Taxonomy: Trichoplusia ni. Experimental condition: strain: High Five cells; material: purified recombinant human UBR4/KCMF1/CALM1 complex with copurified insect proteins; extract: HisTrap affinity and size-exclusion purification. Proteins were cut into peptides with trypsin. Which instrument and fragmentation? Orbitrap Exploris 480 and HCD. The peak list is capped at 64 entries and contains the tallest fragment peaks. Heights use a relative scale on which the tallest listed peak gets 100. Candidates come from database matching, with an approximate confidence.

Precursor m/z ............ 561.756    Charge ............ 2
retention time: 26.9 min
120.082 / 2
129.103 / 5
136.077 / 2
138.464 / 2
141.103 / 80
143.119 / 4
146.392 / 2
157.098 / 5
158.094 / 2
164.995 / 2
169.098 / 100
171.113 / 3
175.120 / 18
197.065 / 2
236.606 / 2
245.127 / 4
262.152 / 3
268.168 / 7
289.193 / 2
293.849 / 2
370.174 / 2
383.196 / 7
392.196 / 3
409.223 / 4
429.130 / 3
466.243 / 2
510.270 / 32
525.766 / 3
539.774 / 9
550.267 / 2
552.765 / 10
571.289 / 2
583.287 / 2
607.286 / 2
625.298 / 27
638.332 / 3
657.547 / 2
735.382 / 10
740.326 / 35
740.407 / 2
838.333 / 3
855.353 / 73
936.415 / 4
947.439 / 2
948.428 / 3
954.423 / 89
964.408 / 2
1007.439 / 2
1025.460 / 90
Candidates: {"PAVDDDTFSR": "99%"}
Calculated mass: 1121.4989 Da; Share of listed intensity explained: 87%; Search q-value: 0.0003; Observed mass: 1121.497 Da; Residues the ladder does not order: none
Explained peaks: 175.120 y1 +R; 262.152 y2 +S; 409.223 y3 +F; 510.270 y4 +T; 625.298 y5 +D; 740.326 y6 +D; 855.353 y7 +D; 954.423 y8 +V; 1025.460 y9 +A; 169.098 b2 +PA; 268.168 b3 +V; 383.196 b4 +D; 158.094 y1-NH3; 245.127 y2-NH3; 392.196 y3-NH3; 607.286 y5-H2O; 838.333 y7-NH3; 936.415 y8-H2O; 141.103 a2; 143.119 internal AV-CO; 171.113 internal AV; 120.082 imm F